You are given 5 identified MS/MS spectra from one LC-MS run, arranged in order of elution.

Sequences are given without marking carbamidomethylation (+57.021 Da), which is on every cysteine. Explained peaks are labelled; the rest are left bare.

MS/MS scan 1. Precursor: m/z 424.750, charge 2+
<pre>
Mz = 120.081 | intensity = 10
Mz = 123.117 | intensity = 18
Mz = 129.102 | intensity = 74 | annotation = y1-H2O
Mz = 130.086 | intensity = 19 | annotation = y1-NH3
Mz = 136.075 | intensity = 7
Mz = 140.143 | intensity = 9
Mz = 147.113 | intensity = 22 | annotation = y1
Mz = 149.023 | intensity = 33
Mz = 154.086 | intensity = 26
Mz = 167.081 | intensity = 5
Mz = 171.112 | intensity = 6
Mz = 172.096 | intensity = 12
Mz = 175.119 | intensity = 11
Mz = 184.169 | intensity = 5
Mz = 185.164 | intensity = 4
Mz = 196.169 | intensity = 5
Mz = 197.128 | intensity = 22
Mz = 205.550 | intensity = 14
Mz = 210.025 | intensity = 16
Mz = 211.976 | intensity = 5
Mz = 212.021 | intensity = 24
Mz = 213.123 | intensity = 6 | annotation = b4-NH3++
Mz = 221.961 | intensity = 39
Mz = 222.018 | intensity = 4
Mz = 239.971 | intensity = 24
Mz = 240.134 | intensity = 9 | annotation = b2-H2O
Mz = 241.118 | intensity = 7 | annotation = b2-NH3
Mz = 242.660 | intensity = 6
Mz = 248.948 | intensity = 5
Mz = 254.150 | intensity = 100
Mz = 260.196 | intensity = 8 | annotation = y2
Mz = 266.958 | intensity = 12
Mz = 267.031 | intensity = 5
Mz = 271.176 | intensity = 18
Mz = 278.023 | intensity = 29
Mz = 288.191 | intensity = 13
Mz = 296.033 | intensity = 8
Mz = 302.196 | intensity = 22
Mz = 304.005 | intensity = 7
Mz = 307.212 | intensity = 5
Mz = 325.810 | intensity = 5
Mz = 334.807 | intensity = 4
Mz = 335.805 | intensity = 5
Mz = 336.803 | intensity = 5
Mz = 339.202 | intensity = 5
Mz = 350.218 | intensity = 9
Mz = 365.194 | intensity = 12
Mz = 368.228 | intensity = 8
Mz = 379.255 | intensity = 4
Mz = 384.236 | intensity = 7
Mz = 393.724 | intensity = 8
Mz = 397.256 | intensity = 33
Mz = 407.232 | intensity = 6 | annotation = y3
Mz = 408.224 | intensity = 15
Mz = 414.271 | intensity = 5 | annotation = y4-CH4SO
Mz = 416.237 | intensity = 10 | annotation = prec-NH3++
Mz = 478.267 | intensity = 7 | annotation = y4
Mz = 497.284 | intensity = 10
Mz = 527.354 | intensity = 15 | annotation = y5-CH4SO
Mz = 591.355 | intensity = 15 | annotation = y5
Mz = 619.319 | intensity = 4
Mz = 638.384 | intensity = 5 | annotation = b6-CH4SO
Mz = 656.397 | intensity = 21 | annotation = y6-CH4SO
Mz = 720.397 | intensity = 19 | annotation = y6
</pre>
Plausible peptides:
- KEIAM(+15.99)IK | good, 90%
Backbone bonds with an ion: 6 of 6
Residues the ladder does not order: none

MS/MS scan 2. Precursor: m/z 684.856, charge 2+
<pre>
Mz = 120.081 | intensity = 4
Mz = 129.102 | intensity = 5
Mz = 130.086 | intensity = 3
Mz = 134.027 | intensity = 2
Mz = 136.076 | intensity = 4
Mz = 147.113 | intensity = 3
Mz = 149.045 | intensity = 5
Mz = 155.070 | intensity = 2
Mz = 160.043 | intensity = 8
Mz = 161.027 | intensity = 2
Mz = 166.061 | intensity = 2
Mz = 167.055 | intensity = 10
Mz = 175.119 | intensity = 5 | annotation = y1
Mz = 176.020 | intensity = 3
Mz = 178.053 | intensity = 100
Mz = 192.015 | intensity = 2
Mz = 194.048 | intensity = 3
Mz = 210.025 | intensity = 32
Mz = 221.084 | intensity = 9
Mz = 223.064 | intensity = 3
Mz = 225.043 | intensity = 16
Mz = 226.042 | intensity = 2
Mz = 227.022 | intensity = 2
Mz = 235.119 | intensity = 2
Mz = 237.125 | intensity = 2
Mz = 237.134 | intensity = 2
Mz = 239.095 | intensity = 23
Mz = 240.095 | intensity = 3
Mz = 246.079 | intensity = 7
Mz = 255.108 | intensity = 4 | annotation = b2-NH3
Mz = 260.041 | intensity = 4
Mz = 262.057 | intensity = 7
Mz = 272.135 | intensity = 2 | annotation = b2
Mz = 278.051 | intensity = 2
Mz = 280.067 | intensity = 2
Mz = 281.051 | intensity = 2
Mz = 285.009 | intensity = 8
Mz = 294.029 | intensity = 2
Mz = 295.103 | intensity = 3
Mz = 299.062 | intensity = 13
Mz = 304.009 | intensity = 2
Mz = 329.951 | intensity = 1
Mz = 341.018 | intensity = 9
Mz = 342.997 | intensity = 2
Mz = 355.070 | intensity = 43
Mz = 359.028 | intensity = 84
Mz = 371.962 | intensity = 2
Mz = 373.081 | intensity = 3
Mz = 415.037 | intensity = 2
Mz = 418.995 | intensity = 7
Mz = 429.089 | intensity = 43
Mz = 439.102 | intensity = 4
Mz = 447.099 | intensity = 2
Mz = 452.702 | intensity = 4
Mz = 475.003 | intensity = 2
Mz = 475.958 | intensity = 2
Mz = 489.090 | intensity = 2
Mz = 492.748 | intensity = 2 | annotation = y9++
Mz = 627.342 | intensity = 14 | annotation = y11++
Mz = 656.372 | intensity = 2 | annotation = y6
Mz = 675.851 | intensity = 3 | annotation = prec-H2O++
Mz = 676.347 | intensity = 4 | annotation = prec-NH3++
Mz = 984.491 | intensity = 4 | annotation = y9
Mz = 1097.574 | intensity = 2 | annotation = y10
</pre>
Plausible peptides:
- DRLPCAPSPISR | good, 90%
Backbone bonds with an ion: 5 of 11
Residues the ladder does not order: P4-A6, P7-S11

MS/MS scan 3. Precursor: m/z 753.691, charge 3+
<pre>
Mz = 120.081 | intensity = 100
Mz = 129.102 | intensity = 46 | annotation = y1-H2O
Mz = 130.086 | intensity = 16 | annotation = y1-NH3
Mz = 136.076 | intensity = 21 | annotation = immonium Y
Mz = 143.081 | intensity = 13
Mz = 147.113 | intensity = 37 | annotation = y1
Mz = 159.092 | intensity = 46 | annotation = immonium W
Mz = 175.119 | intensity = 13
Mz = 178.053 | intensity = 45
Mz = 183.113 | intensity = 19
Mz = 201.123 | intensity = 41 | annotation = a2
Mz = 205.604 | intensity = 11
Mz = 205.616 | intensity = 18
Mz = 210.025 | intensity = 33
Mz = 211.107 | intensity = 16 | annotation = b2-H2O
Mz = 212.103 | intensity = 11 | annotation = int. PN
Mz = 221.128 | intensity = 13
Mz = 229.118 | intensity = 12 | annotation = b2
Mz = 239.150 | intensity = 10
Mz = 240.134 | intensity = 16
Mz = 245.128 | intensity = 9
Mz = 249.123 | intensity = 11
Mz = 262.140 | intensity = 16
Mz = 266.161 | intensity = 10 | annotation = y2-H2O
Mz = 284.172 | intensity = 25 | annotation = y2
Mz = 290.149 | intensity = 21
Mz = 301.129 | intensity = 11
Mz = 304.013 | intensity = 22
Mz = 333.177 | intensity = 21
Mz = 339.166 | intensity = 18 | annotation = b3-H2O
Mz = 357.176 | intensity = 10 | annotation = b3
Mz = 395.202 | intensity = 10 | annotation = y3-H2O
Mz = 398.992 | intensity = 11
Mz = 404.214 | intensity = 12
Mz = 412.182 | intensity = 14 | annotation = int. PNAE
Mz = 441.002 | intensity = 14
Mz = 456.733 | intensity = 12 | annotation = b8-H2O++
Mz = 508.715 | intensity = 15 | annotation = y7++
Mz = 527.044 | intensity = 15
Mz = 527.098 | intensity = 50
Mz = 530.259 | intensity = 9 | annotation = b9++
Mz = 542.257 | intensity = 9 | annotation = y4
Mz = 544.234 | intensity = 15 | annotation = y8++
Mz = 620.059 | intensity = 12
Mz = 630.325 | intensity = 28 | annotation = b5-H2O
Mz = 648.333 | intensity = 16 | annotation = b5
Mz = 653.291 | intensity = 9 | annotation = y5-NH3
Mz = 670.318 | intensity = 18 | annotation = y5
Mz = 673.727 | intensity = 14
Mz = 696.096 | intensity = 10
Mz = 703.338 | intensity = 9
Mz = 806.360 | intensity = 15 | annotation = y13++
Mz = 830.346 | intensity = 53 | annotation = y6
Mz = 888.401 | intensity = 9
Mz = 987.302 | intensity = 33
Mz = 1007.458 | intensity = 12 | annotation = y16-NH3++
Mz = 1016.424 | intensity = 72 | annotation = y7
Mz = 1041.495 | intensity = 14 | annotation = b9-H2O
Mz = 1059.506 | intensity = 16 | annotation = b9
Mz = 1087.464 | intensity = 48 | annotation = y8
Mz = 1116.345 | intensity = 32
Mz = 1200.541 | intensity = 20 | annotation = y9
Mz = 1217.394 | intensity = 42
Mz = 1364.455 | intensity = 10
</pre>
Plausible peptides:
- EVQKYPNAELAWCQEEHK | firm, 99%
Backbone bonds with an ion: 11 of 17
Residues the ladder does not order: E1-V2, K4-Y5, P6-E9

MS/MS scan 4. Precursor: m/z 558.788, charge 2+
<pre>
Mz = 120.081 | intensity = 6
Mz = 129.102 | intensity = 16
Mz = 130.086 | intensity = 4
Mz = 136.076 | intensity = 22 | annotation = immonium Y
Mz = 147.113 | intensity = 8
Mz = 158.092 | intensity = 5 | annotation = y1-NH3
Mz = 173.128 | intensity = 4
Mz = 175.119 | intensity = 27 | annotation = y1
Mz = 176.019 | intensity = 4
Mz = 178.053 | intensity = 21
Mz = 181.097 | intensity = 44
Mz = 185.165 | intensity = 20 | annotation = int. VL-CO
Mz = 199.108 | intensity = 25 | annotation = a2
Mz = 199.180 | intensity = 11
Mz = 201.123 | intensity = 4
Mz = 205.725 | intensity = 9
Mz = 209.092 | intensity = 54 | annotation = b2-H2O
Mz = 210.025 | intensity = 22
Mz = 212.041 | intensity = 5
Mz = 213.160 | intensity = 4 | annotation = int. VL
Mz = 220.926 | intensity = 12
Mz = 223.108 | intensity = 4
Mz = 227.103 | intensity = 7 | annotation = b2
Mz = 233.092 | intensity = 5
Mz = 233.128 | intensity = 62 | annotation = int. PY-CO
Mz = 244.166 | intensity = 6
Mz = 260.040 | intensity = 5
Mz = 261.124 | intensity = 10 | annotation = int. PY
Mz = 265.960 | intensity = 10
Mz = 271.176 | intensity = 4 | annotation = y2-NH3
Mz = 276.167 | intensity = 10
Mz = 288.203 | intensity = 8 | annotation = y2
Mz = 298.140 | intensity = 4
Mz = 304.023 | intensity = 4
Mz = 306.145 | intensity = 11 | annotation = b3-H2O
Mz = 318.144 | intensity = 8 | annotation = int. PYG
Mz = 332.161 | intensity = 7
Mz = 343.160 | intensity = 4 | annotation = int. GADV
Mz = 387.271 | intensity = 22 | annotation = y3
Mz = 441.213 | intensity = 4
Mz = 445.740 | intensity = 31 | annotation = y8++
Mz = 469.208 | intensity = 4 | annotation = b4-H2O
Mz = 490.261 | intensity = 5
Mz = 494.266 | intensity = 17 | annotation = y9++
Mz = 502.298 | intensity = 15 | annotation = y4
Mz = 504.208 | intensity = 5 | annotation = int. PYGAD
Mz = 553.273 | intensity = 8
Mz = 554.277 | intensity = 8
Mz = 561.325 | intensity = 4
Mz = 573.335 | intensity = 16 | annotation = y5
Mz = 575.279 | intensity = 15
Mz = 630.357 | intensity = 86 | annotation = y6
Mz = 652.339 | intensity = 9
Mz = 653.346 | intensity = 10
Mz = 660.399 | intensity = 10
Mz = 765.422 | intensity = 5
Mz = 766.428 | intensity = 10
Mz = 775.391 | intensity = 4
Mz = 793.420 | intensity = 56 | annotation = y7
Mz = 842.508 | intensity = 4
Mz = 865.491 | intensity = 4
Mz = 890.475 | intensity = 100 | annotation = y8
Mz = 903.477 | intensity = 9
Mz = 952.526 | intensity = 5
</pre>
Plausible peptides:
- EPPYGADVLR | firm, 99%
Backbone bonds with an ion: 9 of 9
Residues the ladder does not order: none

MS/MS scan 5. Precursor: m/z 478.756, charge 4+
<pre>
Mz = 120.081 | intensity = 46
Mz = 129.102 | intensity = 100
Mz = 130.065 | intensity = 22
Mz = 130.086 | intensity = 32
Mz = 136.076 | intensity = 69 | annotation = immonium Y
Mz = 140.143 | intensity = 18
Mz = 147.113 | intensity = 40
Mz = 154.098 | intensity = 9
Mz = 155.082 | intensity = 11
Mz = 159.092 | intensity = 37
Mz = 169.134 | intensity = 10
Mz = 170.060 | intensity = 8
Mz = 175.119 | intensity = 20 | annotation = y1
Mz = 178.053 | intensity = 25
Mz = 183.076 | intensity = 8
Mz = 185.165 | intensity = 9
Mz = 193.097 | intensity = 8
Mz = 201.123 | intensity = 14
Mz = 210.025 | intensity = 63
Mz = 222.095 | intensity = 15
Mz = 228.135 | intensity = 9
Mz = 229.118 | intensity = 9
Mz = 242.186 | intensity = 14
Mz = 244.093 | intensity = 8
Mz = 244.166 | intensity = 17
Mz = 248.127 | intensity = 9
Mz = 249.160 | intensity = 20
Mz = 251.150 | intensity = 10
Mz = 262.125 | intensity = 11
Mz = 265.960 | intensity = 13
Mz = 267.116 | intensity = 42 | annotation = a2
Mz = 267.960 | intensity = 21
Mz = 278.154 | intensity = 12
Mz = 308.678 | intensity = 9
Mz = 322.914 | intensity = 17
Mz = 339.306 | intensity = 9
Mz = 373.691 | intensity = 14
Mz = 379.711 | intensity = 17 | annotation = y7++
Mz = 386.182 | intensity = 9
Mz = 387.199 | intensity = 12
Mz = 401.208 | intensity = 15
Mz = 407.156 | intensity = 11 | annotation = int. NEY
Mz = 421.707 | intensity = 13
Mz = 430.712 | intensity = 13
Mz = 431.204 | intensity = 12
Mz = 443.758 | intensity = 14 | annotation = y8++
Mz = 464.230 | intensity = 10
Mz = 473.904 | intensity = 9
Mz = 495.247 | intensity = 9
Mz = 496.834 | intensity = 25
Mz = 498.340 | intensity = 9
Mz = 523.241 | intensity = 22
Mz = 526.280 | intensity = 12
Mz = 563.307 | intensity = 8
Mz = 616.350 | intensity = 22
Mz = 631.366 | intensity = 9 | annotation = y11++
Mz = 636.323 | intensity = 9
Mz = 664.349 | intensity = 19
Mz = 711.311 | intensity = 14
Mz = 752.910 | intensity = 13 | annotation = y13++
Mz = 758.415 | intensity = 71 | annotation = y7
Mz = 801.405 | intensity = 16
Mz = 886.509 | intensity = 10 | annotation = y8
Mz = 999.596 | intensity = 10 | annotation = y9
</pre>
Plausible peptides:
- MYLNEYVLKPATEGKR | good, 90%
Backbone bonds with an ion: 6 of 15
Residues the ladder does not order: M1-L3, N4-E5, Y6-V7, P10-K15

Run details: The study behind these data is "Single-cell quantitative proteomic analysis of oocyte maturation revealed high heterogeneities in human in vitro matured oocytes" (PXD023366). Sample source (organism): Homo sapiens. Single oocytes lysed in RapiGest, reduced with DTT, alkylated with iodoacetamide, digested with trypsin, desalted on StageTips; label-free LC-MS/MS on a Q Exactive HF. The sample: material: oocyte (single cell); time: germinal vesicle stage; treatment: none (immature). Digestion of the proteins employed trypsin. These are HCD spectra acquired on Q Exactive HF.